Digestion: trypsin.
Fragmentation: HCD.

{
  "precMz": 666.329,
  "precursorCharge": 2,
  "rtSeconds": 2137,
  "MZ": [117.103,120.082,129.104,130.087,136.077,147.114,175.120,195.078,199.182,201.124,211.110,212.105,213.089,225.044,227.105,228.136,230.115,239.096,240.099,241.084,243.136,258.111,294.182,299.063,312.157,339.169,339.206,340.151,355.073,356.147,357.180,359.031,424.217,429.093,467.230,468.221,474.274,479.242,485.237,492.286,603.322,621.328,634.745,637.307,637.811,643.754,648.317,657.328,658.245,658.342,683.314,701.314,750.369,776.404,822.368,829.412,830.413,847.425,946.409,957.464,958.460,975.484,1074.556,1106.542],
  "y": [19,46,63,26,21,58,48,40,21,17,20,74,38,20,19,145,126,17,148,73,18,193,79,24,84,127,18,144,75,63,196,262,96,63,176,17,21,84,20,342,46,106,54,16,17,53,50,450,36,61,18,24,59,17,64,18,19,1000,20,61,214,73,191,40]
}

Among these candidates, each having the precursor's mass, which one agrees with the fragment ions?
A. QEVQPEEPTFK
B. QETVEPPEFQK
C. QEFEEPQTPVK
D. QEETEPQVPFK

QEVQPEEPTFK (A).

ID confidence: high
Identified fragments:
y_7	847.425
parent-18^2+	657.328
y_4	492.286
y_8-17	958.460
b_3	357.180
b_2	258.111
y_9	1074.556
b_4-18	467.230
b_2-18	240.099
int VQ	228.136
b_3-17	340.151
b_3-18	339.169
a_2	230.115
y_5	621.328
y_7^2+	424.217
y_8-18^2+	479.242
y_2	294.182
y_8	975.484
b_2-17	241.084
b_7-18	822.368
y_1-18	129.104
int PEE	356.147
y_8-18	957.464
y_6	750.369
y_1	147.114
y_5-18	603.322
imm F	120.082
y_1-17	130.087
y_4-18	474.274
b_4	485.237
int PE	227.105
y_7-18 13C	830.413
y_7-18	829.412